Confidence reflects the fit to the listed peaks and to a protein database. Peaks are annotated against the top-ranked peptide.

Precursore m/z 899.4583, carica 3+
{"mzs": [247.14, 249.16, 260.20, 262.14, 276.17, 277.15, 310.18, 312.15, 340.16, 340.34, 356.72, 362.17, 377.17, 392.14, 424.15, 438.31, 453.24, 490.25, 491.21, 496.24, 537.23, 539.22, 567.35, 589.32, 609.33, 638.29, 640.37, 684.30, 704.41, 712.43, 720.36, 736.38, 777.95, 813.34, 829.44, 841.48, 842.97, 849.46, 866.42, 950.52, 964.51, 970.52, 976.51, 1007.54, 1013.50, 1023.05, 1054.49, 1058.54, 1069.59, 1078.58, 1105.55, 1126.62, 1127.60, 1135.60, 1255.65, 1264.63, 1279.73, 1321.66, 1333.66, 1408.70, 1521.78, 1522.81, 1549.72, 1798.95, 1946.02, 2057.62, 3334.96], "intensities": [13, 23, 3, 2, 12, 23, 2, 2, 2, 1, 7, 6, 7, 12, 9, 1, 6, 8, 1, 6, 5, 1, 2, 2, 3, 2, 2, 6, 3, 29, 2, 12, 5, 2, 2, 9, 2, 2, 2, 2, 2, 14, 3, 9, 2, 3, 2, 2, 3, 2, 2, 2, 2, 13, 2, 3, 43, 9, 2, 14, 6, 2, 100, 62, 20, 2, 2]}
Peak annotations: 260.20: y2+, 340.16: int. PQN, 356.72: y6++, 362.17: int. VFD, 392.14: int. FDE, 438.31: int. KPLV, 453.24: int. PQNL, 491.21: int. VFDE, 539.22: int. FDEF, 640.37: y11++, 704.41: y12++, 712.43: y6+, 777.95: y13++, 841.48: y7+, 964.51: y16-H2O++, 970.52: y8+, 1023.05: y17++, 1069.59: y9+, 1078.58: y18-NH3++, 1279.73: y11+, 1798.95: y15+, 1946.02: y16+
Match: EC[+57.0215]YAKVFDEFKPLVEEPQNLIK
Reliability: 99%
Modified residues: carbamidomethylation on C2
Intensity explained: 42%
Protein: Albumin (ALB, P02768)
Residues: 392-413

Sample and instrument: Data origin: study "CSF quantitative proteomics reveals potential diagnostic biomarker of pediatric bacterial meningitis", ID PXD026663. The biological source of the sample is Homo sapiens. Sample details: material: cerebrospinal fluid. The digestion used trypsin. Instrument for these spectra: Q Exactive. Where isotope peaks gave a fragment's charge, it was converted to its singly charged m/z.